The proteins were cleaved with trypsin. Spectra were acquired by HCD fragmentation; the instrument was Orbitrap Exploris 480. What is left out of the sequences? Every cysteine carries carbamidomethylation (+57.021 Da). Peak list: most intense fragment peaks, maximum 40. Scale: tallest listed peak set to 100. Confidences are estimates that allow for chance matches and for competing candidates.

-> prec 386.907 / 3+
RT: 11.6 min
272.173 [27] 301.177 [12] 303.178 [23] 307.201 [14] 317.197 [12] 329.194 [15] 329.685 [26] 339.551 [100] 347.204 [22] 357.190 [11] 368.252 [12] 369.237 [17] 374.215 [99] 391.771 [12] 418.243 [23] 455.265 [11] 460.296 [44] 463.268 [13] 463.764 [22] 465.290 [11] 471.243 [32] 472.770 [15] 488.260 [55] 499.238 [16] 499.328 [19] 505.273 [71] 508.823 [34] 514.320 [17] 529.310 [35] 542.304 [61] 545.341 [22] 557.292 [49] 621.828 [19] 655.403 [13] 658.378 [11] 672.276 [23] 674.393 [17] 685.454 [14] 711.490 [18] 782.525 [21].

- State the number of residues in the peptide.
  Number of residues: 11.

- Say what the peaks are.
  y2: 272.17
y6: 711.49
y7: 782.53
y7²⁺: 391.77
y8²⁺: 460.30
y8³⁺: 307.20
y9²⁺: 508.82
y9³⁺: 339.55

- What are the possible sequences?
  {"AAPHALVVKPR": "high, 99%"}